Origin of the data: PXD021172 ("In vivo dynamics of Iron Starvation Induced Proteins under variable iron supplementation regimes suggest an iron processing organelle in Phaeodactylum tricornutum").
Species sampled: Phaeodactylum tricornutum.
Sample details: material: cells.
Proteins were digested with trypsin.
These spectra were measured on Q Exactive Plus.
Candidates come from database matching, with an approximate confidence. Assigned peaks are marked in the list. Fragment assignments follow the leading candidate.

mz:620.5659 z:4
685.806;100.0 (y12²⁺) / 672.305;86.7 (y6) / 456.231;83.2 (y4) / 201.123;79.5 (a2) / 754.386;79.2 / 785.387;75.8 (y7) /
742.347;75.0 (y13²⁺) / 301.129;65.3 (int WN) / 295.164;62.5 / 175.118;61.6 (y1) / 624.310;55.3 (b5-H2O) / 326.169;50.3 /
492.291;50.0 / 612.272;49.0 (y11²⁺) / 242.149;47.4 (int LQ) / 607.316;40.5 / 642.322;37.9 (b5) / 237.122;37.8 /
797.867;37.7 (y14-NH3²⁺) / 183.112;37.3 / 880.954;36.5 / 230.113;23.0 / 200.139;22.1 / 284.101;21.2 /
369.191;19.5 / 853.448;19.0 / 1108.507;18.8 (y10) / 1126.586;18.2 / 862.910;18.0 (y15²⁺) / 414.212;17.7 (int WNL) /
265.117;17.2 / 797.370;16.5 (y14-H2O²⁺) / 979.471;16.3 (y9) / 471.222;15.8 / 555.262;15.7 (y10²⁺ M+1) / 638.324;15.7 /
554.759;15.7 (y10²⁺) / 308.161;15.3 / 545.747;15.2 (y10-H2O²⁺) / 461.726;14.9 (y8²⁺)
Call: EVWNLLLQLFDEGHLTDSHGR (prob. 0.99)
Elemental formula: C111H167N31O34
Monoisotopic mass: 2478.2292 Da
Intensity explained: 63%
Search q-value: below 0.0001
Protein: Uncharacterized protein (PHATRDRAFT_26173, B7FUC8)
Residues: 540-560
Organism: Phaeodactylum tricornutum
Measured neutral mass: 2478.234 Da